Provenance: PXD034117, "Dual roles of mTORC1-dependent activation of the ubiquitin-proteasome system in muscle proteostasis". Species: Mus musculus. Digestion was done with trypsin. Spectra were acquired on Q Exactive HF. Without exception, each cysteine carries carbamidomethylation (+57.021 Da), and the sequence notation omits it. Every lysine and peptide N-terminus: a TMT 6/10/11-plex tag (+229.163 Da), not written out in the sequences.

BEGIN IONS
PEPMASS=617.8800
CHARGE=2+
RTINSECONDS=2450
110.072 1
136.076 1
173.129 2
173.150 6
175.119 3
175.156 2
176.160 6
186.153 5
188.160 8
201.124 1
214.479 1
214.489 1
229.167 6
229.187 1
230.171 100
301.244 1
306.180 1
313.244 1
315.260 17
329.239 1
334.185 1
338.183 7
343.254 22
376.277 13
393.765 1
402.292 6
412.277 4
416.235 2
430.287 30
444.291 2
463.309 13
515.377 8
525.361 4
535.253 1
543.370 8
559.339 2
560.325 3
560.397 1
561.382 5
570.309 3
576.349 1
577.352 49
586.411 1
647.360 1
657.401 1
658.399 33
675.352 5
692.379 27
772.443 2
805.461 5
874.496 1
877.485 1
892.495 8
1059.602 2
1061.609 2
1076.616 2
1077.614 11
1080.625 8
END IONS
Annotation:
376.277 y1
463.309 y2
577.352 y3
692.379 y4
805.461 y5
892.495 y6
343.254 b1
430.287 b2
543.370 b3
658.399 b4
772.443 b5
559.339 y3-H2O
560.325 y3-NH3
675.352 y4-NH3
338.183 y4-NH3++
412.277 b2-H2O
525.361 b3-H2O
315.260 a1
402.292 a2
515.377 a3
173.129 internal-SI-CO
201.124 internal-SI
230.171 intact tag
Candidates, best first:
1. LSIN[Deamidated]NSK, secure
Mods: deamidation on N4
Chemical formula: C48[13C]8H97N11[15N]2O17
Monoisotopic mass: 1233.7334 Da
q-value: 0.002
Measured neutral mass: 1233.745 Da